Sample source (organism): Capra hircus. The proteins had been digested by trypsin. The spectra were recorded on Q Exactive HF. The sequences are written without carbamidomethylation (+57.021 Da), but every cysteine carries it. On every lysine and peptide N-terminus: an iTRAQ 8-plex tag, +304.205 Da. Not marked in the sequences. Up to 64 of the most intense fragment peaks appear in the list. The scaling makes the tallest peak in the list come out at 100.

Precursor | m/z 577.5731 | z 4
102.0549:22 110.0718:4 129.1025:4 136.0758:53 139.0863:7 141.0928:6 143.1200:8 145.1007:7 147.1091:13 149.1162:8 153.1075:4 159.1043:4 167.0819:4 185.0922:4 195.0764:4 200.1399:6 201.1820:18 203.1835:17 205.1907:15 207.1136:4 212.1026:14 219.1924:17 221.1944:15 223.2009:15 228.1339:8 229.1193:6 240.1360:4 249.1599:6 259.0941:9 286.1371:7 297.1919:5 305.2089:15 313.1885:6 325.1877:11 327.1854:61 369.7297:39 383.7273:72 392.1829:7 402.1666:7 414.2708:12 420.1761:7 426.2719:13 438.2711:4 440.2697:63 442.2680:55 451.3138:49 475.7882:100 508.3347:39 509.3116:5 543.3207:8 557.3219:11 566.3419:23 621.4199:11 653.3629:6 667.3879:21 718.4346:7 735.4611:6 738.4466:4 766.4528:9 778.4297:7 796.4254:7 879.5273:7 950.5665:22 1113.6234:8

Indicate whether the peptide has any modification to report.
Negative.

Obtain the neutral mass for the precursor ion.
The expression (m/z − 1.00728) × 4 evaluates to 2306.263 Da.

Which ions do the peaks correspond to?
451.3138 = y1 +K; 566.3419 = y2 +D; 667.3879 = y3 +T; 796.4254 = y4 +E; 442.2680 = b1 +H; 653.3629 = b3 +PN; 327.1854 = b3++; 766.4528 = b4 +I; 383.7273 = b4++; 879.5273 = b5 +L; 440.2697 = b5++; 950.5665 = b6 +A; 475.7882 = b6++; 1113.6234 = b7 +Y; 557.3219 = b7++; 325.1877 = y3-H2O++; 778.4297 = y4-H2O; 414.2708 = a1; 738.4466 = a4; 200.1399 = NI-CO internal; 212.1026 = PN internal; 228.1339 = NI internal; 286.1371 = IDG internal; 438.2711 = PNIL internal; 102.0549 = immonium E; 110.0718 = immonium H; 136.0758 = immonium Y; 305.2089 = tag ion

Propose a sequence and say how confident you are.
HPNILAYIDGLETDK (0.99)

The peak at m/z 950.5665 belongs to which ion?
For m/z 950.5665, the assignment is b6: the first 6 residues (HPNILA), charge 1+.

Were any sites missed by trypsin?
None.

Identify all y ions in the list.
y1, y2, y3 and y4.